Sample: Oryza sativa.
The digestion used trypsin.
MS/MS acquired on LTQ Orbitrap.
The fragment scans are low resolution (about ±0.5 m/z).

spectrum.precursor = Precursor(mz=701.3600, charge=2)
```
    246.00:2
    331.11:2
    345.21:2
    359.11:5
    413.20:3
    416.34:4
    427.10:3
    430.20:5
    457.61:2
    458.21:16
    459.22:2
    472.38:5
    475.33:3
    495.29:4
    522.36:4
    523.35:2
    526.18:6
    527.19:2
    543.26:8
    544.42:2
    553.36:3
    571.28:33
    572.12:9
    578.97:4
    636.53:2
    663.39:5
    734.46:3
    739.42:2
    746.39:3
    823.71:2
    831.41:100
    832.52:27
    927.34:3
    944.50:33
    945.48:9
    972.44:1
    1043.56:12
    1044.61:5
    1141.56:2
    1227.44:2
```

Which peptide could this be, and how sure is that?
{"GGMIVLPAGMYHR": "firm"}

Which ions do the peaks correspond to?
y7: 831.41
y8: 944.50
b6: 571.28
y7 M+1: 832.52
b5: 458.21
y9: 1043.56
y8 M+1: 945.48
b6 M+1: 572.12
a6: 543.26
y9 M+1: 1044.61
a5: 430.20
b4: 359.11
y5: 663.39
y7(2+): 416.34
y10(2+): 578.97
y9(2+): 522.36
y6: 734.46
y3: 475.33
b6-H2O: 553.36
a4: 331.11
b5 M+1: 459.22
b12: 1227.44
b8: 739.42

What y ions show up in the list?
y3, y5, y6, y7, y8, y9 and y10.

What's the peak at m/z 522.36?
m/z 522.36 corresponds to y9(2+), i.e. the last 9 residues (VLPAGMYHR), charge 2+.